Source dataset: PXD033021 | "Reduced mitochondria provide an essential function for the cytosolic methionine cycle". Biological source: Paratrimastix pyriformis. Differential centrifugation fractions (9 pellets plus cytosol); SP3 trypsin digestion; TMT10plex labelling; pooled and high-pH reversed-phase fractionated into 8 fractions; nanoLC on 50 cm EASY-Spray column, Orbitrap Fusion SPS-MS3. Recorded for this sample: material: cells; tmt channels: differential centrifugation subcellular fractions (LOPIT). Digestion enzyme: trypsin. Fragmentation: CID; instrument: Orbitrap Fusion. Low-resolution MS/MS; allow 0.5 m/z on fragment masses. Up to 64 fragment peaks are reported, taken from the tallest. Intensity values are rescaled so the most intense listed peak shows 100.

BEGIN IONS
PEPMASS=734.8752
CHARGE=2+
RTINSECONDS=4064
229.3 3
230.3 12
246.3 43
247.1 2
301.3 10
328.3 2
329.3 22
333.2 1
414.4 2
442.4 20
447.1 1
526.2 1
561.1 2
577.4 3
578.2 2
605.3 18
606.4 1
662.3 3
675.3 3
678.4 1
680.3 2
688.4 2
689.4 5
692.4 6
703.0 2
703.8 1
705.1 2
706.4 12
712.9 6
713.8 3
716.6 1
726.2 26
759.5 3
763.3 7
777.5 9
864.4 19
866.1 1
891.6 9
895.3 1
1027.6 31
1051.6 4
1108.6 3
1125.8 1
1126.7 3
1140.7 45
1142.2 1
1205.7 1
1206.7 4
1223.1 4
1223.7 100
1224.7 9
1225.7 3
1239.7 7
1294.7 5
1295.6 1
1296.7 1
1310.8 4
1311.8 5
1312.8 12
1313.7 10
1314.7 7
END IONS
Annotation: y2 at 246.3 | y6 at 692.4 | y7 at 763.3 | y8 at 864.4 | y9 at 1027.6 | y10 at 1140.7 | b1 at 329.3 | b2 at 442.4 | b3 at 605.3 | b4 at 706.4 | b5 at 777.5 | b6 at 891.6 | b7 at 1051.6 | b8 at 1108.6 | b9 at 1223.7 | b10 at 1294.7 | y2-NH3 at 229.3 | y6-NH3 at 675.3 | b5-H2O at 759.5 | b9-NH3 at 1206.7 | a1 at 301.3 | a2 at 414.4 | a3 at 577.4 | p-H2O²⁺ at 726.2 | b3 M+1 at 606.4 | b9 M+1 at 1224.7 | b10 M+1 at 1295.6
Match: (tmt)-VLYTANC(cam)GDAR
How sure: 99%
Mods: a TMT 6/10/11-plex tag on the N-terminus and carbamidomethylation on C7; Chemical formula: C59[13C]4H102N17[15N]O20S; Precursor mass error: +1.1 ppm; Explained intensity: 79%; Backbone bonds with an ion: 10 of 10; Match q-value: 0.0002; Protein match: PPM-type phosphatase domain-containing protein (PAPYR_430, A0ABQ8UVP2); Protein's organism: Paratrimastix pyriformis; Precursor neutral mass: 1467.736 Da